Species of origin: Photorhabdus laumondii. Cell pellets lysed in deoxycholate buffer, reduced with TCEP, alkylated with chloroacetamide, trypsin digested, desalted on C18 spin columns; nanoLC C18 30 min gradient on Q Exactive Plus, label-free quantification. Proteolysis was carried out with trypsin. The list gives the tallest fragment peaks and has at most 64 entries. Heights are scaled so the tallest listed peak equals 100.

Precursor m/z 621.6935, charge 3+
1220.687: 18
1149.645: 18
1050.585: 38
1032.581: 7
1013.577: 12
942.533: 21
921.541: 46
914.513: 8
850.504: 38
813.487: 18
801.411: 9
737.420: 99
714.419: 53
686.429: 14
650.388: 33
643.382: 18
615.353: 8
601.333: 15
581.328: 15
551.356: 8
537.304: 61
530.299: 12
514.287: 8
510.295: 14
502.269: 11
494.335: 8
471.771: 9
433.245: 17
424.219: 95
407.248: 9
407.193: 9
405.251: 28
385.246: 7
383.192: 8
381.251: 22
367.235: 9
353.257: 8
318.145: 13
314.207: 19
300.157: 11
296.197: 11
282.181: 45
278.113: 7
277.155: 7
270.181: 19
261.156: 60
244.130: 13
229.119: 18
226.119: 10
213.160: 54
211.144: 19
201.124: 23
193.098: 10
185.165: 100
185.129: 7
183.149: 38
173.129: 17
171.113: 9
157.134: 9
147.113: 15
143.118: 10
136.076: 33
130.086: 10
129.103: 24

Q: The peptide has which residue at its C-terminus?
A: Lysine, i.e. K.

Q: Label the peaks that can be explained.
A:
y1 +K: 147.113
y2 +N: 261.156
y3 +Y: 424.219
y4 +I: 537.304
y5 +L: 650.388
y6 +S: 737.420
y7 +L: 850.504
y8 +A: 921.541
y9 +E: 1050.585
y10 +V: 1149.645
y11 +A: 1220.687
b2 +LV: 213.160
b3 +G: 270.181
b4 +Y: 433.245
b5 +P: 530.299
b6 +I: 643.382
b7 +A: 714.419
b8 +V: 813.487
b9 +E: 942.533
y1-H2O: 129.103
y1-NH3: 130.086
y2-NH3: 244.130
y3-NH3: 407.193
y9-H2O: 1032.581
a2: 185.165
a4: 405.251
a7: 686.429
int. AV-CO: 143.118
int. IA-CO: 157.134
int. AV: 171.113
int. LS-CO: 173.129
int. PI-CO: 183.149
int. IA: 185.129
int. LS: 201.124
int. PI: 211.144
int. VE: 229.119
int. IY: 277.155
int. YN: 278.113
int. PIA: 282.181
int. LSL-H2O: 296.197
int. AVE: 300.157
int. LSL: 314.207
int. GYP: 318.145
int. PIAV: 381.251
int. ALSL: 385.246
int. PIAVE: 510.295
int. PIAVEA: 581.328
Y immonium: 136.076

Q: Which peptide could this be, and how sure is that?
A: LVGYPIAVEALSLIYNK (99%)